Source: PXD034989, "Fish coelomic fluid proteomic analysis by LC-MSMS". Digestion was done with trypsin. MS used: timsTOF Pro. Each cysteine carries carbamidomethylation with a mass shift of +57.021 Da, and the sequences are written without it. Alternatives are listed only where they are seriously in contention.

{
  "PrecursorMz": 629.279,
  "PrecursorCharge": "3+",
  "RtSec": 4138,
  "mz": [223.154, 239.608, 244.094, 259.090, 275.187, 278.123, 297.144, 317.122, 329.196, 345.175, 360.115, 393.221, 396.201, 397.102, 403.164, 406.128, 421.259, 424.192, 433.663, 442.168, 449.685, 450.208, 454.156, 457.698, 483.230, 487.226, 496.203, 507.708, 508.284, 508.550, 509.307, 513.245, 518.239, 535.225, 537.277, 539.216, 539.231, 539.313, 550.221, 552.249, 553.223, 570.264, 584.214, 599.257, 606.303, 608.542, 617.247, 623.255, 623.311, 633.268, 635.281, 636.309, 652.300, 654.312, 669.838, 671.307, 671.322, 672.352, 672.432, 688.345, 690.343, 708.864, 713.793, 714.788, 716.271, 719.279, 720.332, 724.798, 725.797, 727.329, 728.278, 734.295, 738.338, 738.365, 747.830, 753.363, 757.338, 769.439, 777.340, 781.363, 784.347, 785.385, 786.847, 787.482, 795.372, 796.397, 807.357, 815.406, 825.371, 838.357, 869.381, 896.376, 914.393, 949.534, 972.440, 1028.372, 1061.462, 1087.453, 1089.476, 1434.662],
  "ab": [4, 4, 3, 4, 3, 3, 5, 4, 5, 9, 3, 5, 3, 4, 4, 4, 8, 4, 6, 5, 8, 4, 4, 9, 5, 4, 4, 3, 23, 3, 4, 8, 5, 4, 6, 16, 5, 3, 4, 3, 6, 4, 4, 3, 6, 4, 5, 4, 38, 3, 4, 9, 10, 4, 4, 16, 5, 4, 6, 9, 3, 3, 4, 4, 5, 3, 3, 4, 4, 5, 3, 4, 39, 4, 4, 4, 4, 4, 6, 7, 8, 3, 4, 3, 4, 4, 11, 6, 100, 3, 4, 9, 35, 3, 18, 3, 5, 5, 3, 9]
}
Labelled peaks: 825.371: y7 | 738.338: y6 | 623.311: y5 | 914.393: b8 | 508.284: y4 | 972.440: y8 | 671.307: b6 | 807.357: y7-H2O | 457.698: b8++ | 896.376: b8-H2O | 513.245: b4 | 421.259: y3 | 781.363: b7-H2O | 1061.462: b9 | 1087.453: y9 | 570.264: b5 | 623.255: b11-H2O++ | 424.192: internal HGTQ | 535.225: y9-H2O++ | 552.249: b5-H2O | 599.257: y10-H2O++ | 720.332: y6-H2O
Match: DFLHGTQDFSDDSFVR
Probability: 99%
Mods: none
Elemental formula: C83H116N22O29
Backbone bonds with an ion: 10 of 15
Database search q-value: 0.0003
Measured neutral mass: 1884.815 Da
Order not fixed by the main ion series: D1-H4, F14-R16